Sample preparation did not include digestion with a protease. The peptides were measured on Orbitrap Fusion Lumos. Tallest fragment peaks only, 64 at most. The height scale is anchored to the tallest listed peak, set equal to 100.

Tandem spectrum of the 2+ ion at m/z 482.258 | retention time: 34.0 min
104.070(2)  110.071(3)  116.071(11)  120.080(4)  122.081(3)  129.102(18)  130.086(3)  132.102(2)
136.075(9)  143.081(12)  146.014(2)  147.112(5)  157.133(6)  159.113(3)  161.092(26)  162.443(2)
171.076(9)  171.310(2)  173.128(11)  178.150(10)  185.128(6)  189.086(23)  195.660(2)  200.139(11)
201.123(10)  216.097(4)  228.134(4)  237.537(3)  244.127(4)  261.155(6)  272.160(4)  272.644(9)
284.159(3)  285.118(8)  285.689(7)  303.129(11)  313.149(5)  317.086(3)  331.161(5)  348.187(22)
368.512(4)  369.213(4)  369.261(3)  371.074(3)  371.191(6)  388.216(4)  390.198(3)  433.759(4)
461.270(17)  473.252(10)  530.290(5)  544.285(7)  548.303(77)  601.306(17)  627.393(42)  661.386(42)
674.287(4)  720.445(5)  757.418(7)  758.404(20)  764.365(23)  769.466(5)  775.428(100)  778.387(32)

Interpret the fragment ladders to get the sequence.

At charge 2+, a precursor m/z of 482.258 gives a neutral mass of 962.501 Da.

With water plus a proton (19.018) as the starting point, the y ladder from the C-terminus reads:
y1 147.112: +128.094 = K
y2 261.155: +114.043 = N
y3 348.187: +87.032 = S
y4 461.270: +113.083 = L/I
y5 548.303: +87.033 = S
y6 661.386: +113.083 = L/I
y7 775.428: +114.042 = N
Between the last y ion and the whole peptide (MH+): 188.08 = a gap consistent with G + M, or S + T

Here is the b series, read from the N-terminus and starting from a proton (1.007):
b2 189.086: +188.079 = a gap consistent with G + M, or S + T
b3 303.129: +114.043 = N

The steps fix <188.079>NLSLSNK, where a mass stands for residues that they leave open. I and L are not distinguished.

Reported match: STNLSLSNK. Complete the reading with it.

188.079 Da is ST, whose residues add up to 188.080.
Peptide mass: 962.503 Da (calculated).

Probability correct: 99%
Peak labels: {"y(7)": 775.428, "y(5)": 548.303, "y(6)": 661.386, "a(2)": 161.092, "b(2)": 189.086, "y(3)": 348.187, "y(7)-NH3": 758.404, "y(1)-H2O": 129.102, "y(4)": 461.270, "b(3)": 303.129, "int(LS-CO)": 173.128, "int(NL-CO)": 200.139, "int(LS)": 201.123, "p-H2O²⁺": 473.252, "b(2)-H2O": 171.076, "b(3)-H2O": 285.118, "y(7)-H2O": 757.418, "y(2)": 261.155, "y(1)": 147.112, "y(5)-H2O": 530.290, "y(3)-NH3": 331.161, "y(7)²⁺": 388.216, "int(TN)": 216.097, "int(NL)": 228.134, "y(2)-NH3": 244.127, "y(1)-NH3": 130.086}